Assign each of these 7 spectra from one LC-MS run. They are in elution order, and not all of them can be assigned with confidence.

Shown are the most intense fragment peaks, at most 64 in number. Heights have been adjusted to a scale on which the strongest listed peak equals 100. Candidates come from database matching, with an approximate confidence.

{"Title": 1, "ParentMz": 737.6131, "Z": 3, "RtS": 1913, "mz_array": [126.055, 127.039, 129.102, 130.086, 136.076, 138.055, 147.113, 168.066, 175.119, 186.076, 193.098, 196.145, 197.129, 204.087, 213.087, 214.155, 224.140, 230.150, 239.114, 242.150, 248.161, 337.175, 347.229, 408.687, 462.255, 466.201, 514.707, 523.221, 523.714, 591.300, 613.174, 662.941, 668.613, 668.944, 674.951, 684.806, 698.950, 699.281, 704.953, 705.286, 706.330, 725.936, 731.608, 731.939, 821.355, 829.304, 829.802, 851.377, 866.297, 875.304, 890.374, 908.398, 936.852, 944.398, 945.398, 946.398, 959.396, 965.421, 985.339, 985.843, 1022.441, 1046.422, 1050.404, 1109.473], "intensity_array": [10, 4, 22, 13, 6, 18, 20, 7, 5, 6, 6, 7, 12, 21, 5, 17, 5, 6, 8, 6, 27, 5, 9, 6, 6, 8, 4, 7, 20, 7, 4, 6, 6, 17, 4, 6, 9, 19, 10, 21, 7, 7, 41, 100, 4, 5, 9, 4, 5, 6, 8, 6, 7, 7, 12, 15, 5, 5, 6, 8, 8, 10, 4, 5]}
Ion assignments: 147.11 -> y1 | 248.16 -> y2 | 347.23 -> y3 | 462.26 -> y4 | 591.30 -> y5 | 706.33 -> y6 | 821.36 -> y7 | 866.30 -> y14++ | 985.34 -> y16++ | 242.15 -> b2 | 129.10 -> y1-H2O | 130.09 -> y1-NH3 | 230.15 -> y2-H2O | 890.37 -> y8-H3PO4 | 1050.40 -> y9-H3PO4 | 224.14 -> b2-H2O | 408.69 -> b7-NH3++ | 466.20 -> b8-NH3++ | 1046.42 -> b9-NH3 | 523.22 -> b9-H2O++ | 523.71 -> b9-NH3++ | 214.16 -> a2 | 704.95 -> p-H3PO4+++ | 731.61 -> p-H2O+++ | 731.94 -> p-NH3+++ | 239.11 -> int. TH | 705.29 -> p-H3PO4+++ iso1 | 985.84 -> y16++ iso1
Rank 1: QLTHTHDDDC(cam)S(ph)DDEDVTK [more likely than not, 70%]; alternatively QLTHT(ph)HDDDC(cam)SDDEDVTK [less likely, 20%]; alternatively QLT(ph)HTHDDDC(cam)SDDEDVTK [less likely, 5%]
The fragments leave the site open.

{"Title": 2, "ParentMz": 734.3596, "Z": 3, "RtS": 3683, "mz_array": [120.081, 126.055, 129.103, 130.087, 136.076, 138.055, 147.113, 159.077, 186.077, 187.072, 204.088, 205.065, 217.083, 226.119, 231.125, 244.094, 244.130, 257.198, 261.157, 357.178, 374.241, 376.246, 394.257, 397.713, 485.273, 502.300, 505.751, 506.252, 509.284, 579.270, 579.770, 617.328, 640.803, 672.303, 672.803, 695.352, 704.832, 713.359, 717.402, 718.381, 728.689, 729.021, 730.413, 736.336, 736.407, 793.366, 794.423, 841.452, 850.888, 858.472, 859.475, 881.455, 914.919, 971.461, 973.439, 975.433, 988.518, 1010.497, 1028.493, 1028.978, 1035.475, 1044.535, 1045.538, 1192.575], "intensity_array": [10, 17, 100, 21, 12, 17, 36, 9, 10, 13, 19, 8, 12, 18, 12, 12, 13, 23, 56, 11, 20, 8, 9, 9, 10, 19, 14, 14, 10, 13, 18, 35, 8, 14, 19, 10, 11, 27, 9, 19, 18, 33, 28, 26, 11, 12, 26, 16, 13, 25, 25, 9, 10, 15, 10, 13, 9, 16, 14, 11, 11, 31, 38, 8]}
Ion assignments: 147.11 -> y1 | 261.16 -> y2 | 374.24 -> y3 | 502.30 -> y4 | 617.33 -> y5 | 730.41 -> y6 | 858.47 -> y7 | 1044.54 -> y9 | 257.20 -> b2 | 129.10 -> b2++ | 394.26 -> b3 | 509.28 -> b4 | 695.35 -> b6 | 794.42 -> b7 | 397.71 -> b7++ | 881.46 -> b8 | 1010.50 -> b9 | 505.75 -> b9++ | 579.27 -> b10++ | 672.30 -> b12++ | 736.34 -> b13++ | 130.09 -> y1-NH3 | 244.13 -> y2-NH3 | 485.27 -> y4-NH3 | 841.45 -> y7-NH3 | 376.25 -> b3-H2O | 728.69 -> p-NH3+++ | 159.08 -> int. DA-CO | 187.07 -> int. DA | 205.07 -> int. M(ox)G | 217.08 -> int. SE | 244.09 -> int. DQ | 357.18 -> int. QLD | 506.25 -> b9++ iso1 | 579.77 -> b10++ iso1 | 672.80 -> b12++ iso1 | 729.02 -> p-NH3+++ iso1 | 859.48 -> y7 iso1 | 1045.54 -> y9 iso1
Rank 1: KKHN(deam)DAVSEM(ox)GEQLDQLNK [almost certain, 98%]

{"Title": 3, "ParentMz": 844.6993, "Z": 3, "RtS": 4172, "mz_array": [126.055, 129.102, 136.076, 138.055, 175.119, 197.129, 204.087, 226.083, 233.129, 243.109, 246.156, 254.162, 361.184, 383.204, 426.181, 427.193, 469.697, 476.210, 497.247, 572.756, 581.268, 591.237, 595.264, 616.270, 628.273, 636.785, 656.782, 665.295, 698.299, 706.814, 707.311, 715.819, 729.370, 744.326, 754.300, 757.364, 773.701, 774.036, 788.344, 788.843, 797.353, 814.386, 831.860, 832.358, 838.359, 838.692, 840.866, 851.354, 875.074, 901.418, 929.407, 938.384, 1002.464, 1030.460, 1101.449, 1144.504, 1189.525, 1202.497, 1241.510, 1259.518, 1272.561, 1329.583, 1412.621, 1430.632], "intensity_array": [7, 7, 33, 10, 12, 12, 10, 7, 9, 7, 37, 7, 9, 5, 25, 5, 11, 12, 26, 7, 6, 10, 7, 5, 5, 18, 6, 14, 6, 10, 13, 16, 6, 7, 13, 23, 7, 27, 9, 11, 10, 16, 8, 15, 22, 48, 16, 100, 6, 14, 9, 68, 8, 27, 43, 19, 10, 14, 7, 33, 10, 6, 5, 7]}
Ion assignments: 175.12 -> y1 | 246.16 -> y2 | 361.18 -> y3 | 476.21 -> y4 | 591.24 -> y5 | 754.30 -> y6 | 851.35 -> y7 | 426.18 -> y7++ | 938.38 -> y8 | 469.70 -> y8++ | 1101.45 -> y9 | 1202.50 -> y10 | 1259.52 -> y11 | 254.16 -> b2 | 383.20 -> b3 | 497.25 -> b4 | 757.36 -> b6 | 814.39 -> b7 | 901.42 -> b8 | 1030.46 -> b9 | 1144.50 -> b10 | 572.76 -> b10++ | 1272.56 -> b11 | 636.79 -> b11++ | 1329.58 -> b12 | 665.30 -> b12++ | 1430.63 -> b13 | 715.82 -> b13++ | 797.35 -> b14++ | 840.87 -> b15++ | 1241.51 -> y11-H2O | 628.27 -> b11-NH3++ | 656.78 -> b12-NH3++ | 1412.62 -> b13-H2O | 706.81 -> b13-H2O++ | 707.31 -> b13-NH3++ | 788.34 -> b14-H2O++ | 788.84 -> b14-NH3++ | 831.86 -> b15-H2O++ | 832.36 -> b15-NH3++ | 729.37 -> a6 | 1002.46 -> a9 | 838.36 -> p-H2O+++ | 838.69 -> p-NH3+++ | 243.11 -> int. NQ | 136.08 -> imm. Y
Rank 1: RPENPYGSENQGTYSPYDDDAR isolated at M+1 [almost certain, 99%]

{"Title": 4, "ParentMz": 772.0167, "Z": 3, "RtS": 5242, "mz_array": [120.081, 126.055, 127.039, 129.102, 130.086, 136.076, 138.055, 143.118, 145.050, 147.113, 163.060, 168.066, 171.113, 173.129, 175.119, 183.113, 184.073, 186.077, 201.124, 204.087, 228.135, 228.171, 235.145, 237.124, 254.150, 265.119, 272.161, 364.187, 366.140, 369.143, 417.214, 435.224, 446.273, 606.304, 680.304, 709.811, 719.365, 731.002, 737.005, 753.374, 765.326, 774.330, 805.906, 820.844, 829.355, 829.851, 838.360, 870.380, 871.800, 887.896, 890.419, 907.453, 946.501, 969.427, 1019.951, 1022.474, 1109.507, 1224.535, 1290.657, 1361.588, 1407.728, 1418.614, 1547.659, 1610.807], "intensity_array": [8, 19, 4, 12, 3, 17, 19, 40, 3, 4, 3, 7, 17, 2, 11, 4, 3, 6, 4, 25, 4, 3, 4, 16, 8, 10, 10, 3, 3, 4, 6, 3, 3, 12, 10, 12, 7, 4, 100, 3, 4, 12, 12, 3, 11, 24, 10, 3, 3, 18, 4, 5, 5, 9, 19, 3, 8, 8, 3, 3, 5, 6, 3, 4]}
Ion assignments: no assignments
Rank 1: unidentified

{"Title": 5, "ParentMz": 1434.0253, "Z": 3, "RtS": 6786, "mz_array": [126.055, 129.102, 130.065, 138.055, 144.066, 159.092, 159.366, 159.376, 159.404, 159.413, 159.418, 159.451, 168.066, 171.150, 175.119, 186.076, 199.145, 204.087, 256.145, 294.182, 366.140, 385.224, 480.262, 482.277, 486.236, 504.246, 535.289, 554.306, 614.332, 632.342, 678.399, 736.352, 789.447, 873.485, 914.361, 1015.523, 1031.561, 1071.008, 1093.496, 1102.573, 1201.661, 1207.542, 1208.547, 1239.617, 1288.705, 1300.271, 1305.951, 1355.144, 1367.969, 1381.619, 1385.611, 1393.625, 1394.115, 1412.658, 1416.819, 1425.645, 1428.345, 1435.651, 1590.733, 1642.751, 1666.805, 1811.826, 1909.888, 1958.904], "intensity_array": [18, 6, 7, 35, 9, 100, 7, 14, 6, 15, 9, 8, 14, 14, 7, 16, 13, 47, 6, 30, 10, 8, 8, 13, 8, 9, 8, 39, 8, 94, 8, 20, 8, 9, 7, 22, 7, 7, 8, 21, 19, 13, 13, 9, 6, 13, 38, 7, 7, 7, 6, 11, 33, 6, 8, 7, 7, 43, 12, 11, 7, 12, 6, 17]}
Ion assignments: 535.29 -> y4 | 632.34 -> y5 | 1015.52 -> y9 | 1239.62 -> y11 | 1666.81 -> y15 | 1071.01 -> y19++ | 1355.14 -> y24++ | 1590.73 -> y28++ | 1811.83 -> y32++ | 1909.89 -> y34++ | 1367.97 -> y36+++ | 199.15 -> b2 | 385.22 -> b3 | 482.28 -> b4 | 678.40 -> b6 | 129.10 -> y1-H2O | 171.15 -> a2 | 1428.35 -> p-NH3+++ | 294.18 -> int. PPV | 480.26 -> int. VWPP | 486.24 -> int. QPPY | 159.09 -> imm. W
Rank 1: VVWPPVPETN(deam)GYHNPQQQSPVYDNNAQHSPSAQPPYQK [more likely than not, 80%]

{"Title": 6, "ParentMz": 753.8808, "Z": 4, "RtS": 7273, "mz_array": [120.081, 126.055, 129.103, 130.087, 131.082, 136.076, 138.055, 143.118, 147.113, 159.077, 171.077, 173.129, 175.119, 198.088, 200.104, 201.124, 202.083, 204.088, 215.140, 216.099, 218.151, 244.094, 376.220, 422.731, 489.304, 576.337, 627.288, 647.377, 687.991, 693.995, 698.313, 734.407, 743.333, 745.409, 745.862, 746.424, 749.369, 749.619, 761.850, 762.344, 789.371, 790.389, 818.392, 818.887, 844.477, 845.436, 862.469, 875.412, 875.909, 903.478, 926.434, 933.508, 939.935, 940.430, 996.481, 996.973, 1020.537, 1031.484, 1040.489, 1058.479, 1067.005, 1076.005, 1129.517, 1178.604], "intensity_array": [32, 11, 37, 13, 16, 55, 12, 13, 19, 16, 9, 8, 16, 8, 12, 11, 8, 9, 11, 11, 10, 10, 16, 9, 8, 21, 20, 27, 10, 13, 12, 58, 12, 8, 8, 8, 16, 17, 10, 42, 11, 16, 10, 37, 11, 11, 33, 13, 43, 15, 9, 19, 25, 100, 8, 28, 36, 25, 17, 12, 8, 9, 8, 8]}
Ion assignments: 147.11 -> y1 | 218.15 -> y2 | 376.22 -> y4 | 489.30 -> y5 | 576.34 -> y6 | 647.38 -> y7 | 734.41 -> y8 | 862.47 -> y9 | 933.51 -> y10 | 1020.54 -> y11 | 743.33 -> b6 | 1058.48 -> b9 | 1129.52 -> b10 | 698.31 -> b12++ | 762.34 -> b13++ | 818.89 -> b14++ | 875.91 -> b15++ | 940.43 -> b16++ | 627.29 -> b16+++ | 996.97 -> b17++ | 1040.49 -> b18++ | 694.00 -> b18+++ | 1076.01 -> b19++ | 789.37 -> b21+++ | 129.10 -> y1-H2O | 130.09 -> y1-NH3 | 201.12 -> y2-NH3 | 845.44 -> y9-NH3 | 422.73 -> y9-H2O++ | 926.43 -> b8-NH3 | 1031.48 -> b18-H2O++ | 1067.01 -> b19-H2O++ | 749.37 -> p-H2O++++ | 749.62 -> p-NH3++++ | 131.08 -> int. SA-CO | 159.08 -> int. SA | 198.09 -> int. QS-H2O | 200.10 -> int. AQ | 216.10 -> int. QS | 244.09 -> int. NE
Rank 1: RQ(deam)AEQELSDAHEQLNELSAQSASLSAAK [about even, 50%]; alternatively RQAEQ(deam)ELSDAHEQLNELSAQSASLSAAK [about even, 45%]
The fragments leave the site open.

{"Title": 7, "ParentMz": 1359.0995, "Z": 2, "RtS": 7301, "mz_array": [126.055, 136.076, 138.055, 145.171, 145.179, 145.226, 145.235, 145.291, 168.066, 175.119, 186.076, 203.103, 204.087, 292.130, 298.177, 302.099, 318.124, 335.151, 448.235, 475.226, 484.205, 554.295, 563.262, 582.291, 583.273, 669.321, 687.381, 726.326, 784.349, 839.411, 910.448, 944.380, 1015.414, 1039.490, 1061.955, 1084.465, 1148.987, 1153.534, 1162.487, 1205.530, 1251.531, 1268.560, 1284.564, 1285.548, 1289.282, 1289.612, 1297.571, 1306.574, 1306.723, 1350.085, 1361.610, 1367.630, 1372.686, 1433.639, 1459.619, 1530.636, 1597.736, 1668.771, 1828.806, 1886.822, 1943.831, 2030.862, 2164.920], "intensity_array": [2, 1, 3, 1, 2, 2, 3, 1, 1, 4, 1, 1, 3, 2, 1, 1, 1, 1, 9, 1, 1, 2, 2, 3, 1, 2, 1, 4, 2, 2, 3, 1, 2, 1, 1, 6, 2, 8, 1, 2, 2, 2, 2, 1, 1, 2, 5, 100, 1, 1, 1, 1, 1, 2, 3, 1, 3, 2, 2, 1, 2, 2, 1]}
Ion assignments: 302.10 -> b3 | 484.21 -> b5-H2O | 583.27 -> b6-H2O | 1350.09 -> p-NH3++ | 136.08 -> imm. Y
Rank 1: DGEVTVTEVEQTNTTNNDDGGEYTK isolated at M+1 [less likely, 15%]; alternatively DGEVTVTEVEQTNTTNN(deam)DDGGEYTK [less likely, 10%]; alternatively DGEVTVTEVEQTNTTN(deam)NDDGGEYTK [less likely, 10%]; alternatively DGEVTVTEVEQTN(deam)TTNNDDGGEYTK [less likely, 10%]

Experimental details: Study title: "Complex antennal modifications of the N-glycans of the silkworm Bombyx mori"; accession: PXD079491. Sample: Bombyx mori. The proteins had been digested by trypsin. The peptide ions were fragmented by HCD; the mass spectrometer was Q Exactive HF.